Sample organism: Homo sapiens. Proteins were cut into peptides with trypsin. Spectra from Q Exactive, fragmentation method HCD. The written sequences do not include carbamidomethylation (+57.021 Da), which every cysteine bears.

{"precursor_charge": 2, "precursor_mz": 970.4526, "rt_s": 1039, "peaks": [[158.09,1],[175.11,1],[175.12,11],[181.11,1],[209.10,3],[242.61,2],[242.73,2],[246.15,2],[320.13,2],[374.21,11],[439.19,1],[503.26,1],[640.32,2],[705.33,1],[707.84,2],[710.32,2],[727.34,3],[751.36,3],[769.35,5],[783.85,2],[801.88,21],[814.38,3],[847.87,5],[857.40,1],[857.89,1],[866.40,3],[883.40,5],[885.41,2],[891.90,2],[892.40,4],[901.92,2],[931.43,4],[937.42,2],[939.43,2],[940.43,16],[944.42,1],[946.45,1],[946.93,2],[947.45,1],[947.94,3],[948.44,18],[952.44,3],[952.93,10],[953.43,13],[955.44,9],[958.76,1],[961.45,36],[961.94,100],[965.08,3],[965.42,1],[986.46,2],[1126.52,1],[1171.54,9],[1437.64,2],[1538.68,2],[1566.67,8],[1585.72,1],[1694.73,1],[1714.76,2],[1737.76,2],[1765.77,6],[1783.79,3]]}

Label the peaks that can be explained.
175.12,y1
246.15,y2
374.21,y3
503.26,y4
640.32,y5
727.34,y6
814.38,y7
885.41,y8
986.46,y9
1171.54,y11
707.84,y13 2+
751.36,y14 2+
801.88,y15 2+
866.40,y16 2+
901.92,y17 2+
209.10,b2
439.19,b4
769.35,b7
1126.52,b11
1437.64,b14
1566.67,b15
783.85,b15 2+
1694.73,b16
847.87,b16 2+
1765.77,b17
883.40,b17 2+
158.09,y1-NH3
710.32,y6-NH3
1585.72,y15-NH3
1714.76,y16-NH3
857.40,y16-H2O 2+
857.89,y16-NH3 2+
320.13,b3-H2O
181.11,a2
961.45,parent-H2O 2+
961.94,parent-NH3 2+

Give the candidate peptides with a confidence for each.
HAETSSRGQTASSHEQAR
Estimated probability: 99%

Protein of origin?
Filaggrin (FLG, P20930), residues 360 to 377.

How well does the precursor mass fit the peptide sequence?
Error +0.7 ppm vs. calculated m/z 970.4519.

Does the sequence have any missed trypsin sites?
1, namely after R7.

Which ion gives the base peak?
The peak at m/z 961.94 is the ion parent-NH3 2+, which here means the whole peptide after loss of ammonia.